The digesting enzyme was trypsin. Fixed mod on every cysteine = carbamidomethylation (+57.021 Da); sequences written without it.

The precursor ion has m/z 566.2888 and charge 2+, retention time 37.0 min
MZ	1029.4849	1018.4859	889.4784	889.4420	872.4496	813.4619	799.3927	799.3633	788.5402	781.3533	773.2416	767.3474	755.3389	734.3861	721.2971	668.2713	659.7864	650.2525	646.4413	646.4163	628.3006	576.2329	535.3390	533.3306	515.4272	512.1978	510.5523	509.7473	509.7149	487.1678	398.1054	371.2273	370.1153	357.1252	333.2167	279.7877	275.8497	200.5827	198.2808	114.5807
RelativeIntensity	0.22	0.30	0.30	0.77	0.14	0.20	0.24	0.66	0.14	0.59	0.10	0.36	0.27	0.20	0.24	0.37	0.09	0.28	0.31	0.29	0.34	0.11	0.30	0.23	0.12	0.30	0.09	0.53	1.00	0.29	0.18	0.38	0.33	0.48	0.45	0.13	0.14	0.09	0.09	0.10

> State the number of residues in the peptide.
A total of 9 residues.

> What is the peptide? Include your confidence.
1. LEY(ph)LSLVSK (99%)

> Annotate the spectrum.
m/z 889.4420: y7+
m/z 799.3633: b6+
m/z 781.3533: b6-H2O+
m/z 509.7473: y8++
m/z 333.2167: y3+
m/z 668.2713: b5-H2O+
m/z 1018.4859: y8+
m/z 646.4163: y6+
m/z 533.3306: y5+

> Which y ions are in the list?
y3, y5, y6, y7 and y8.

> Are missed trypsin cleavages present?
No.

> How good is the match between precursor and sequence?
By calculation the m/z is 566.2885, which means an error of +0.5 ppm.